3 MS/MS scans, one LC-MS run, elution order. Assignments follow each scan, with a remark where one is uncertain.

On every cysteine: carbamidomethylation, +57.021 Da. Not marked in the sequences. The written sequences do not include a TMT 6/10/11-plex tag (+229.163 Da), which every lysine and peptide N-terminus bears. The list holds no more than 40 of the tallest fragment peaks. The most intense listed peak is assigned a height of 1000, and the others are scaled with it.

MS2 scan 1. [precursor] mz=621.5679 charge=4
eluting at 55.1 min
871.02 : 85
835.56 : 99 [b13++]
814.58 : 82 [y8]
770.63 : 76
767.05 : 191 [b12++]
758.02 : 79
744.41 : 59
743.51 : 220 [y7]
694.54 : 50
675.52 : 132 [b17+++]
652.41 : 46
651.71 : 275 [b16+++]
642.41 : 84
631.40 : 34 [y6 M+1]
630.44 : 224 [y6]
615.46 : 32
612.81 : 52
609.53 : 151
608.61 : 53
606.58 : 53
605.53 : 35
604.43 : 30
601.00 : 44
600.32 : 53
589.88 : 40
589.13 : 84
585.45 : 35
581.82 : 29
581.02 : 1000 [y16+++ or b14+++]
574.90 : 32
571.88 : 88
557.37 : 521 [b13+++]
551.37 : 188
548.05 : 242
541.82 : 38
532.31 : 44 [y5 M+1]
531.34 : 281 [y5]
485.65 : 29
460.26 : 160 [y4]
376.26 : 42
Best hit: NIDDGTSD[Dehydrated]RPYSHALVAGIDR
Match confidence: 0.25
Alternative assignments: NIDDGT[Dehydrated]SDRPYSHALVAGIDR - 0.20; NIDDGTS[Dehydrated]DRPYSHALVAGIDR - 0.15; NIDDGTSDRPYS[Dehydrated]HALVAGIDR - 0.15; anything else - 0.25
The peaks do not settle the modification site.

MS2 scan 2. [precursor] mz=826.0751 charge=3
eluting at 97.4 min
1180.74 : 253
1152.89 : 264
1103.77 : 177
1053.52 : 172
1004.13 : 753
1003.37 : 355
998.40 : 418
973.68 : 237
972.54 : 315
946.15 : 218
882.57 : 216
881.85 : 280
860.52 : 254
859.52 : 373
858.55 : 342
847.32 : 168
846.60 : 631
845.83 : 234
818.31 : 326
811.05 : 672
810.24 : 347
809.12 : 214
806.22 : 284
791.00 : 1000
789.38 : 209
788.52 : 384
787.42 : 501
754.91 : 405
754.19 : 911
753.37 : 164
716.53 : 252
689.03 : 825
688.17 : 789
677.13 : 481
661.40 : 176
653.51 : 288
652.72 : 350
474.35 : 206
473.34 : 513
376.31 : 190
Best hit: no reliable match

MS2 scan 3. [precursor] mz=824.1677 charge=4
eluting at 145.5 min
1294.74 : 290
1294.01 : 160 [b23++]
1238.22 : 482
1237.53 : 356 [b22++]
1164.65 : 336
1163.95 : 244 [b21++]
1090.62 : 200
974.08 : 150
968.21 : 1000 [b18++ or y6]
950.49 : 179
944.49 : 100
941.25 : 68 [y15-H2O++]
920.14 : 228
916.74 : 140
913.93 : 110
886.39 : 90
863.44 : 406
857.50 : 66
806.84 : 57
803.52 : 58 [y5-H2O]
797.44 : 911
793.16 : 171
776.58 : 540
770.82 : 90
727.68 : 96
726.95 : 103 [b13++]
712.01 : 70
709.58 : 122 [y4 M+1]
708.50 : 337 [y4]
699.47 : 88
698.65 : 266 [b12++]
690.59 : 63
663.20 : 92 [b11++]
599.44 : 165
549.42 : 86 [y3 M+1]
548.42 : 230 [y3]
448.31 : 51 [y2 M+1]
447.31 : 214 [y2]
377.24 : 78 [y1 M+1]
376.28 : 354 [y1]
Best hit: HTGPGILSM[Oxidation]ANAGPNTNGS[Formyl]QFFICTAK
Match confidence: 0.20
Alternative assignments: HTGPGILSM[Oxidation]ANAGPNT[Formyl]NGSQFFICTAK - 0.15; anything else - 0.65
The peaks do not settle the modification site.

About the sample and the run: Source species: Homo sapiens. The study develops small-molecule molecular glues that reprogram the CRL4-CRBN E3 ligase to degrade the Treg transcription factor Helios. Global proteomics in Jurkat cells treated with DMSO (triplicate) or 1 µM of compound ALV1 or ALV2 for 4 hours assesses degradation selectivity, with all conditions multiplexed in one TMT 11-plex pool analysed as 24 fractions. Sample details: run type: fraction series; strain: Jurkat; material: cells; health: T-cell acute lymphoblastic leukemia cell line; time: 4 hours; tmt channels: vehicle (DMSO) x3, ALV1 1 µM, ALV2 1 µM; fraction: 17. Protease used: trypsin. The peptide ions were fragmented by CID; the mass spectrometer was Orbitrap Fusion Lumos. Low-resolution MS/MS; allow 0.5 m/z on fragment masses.